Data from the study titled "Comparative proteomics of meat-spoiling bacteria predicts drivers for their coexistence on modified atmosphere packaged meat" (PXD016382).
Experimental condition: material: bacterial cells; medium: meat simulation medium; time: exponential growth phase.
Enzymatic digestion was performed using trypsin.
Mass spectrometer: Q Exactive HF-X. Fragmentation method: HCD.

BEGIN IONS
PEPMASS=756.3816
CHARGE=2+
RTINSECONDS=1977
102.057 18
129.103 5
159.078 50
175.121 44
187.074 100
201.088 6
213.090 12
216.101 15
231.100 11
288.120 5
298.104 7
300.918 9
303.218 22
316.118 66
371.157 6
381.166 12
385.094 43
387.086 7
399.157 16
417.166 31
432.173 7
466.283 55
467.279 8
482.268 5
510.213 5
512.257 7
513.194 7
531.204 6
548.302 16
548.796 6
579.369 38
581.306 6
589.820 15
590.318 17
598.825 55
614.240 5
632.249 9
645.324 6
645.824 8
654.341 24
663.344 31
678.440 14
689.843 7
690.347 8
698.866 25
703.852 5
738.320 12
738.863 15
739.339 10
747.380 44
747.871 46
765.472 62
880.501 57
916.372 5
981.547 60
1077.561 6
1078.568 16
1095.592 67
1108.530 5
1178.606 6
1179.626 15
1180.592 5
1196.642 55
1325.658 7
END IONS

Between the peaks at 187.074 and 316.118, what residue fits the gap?
Subtraction gives 129.044, which matches the residue mass of glutamate (E) (129.043).

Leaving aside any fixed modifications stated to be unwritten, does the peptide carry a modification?
No modifications to list.

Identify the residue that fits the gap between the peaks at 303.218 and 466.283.
Subtraction gives 163.065, which matches the residue mass of tyrosine (Y) (163.063).

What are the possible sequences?
DAETNTDSVIYKR (prob. 99%)

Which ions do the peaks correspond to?
ion	m/z
immonium E	102.057
a(2)+	159.078
y(1)+	175.121
b(2)+	187.074
internal-AE	201.088
internal-ET-H2O	213.090
internal-TN	216.101
internal-ET	231.100
a(3)+	288.120
b(3)-H2O+	298.104
y(2)+	303.218
b(3)+	316.118
b(4)-H2O+	399.157
b(4)+	417.166
y(3)+	466.283
y(8)-H2O++	482.268
y(9)++	548.302
y(4)+	579.369
y(10)-H2O++	589.820
y(10)-NH3++	590.318
y(10)++	598.825
y(11)-H2O++	654.341
y(11)++	663.344
y(5)+	678.440
y(12)-NH3++	690.347
y(12)++	698.866
p-H2O++	747.380
p-NH3++	747.871
y(6)+	765.472
y(7)+	880.501
b(9)-NH3+	916.372
y(8)+	981.547
y(9)-NH3+	1078.568
y(9)+	1095.592
y(10)-NH3+	1179.626
y(10)+	1196.642

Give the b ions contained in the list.
b2, b3 and b4.

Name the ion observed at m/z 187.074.
At m/z 187.074: b(2)+, corresponding to the first 2 residues (DA), charge 1+.

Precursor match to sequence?
Using the theoretical m/z of 756.3705, one obtains an error of +14.7 ppm.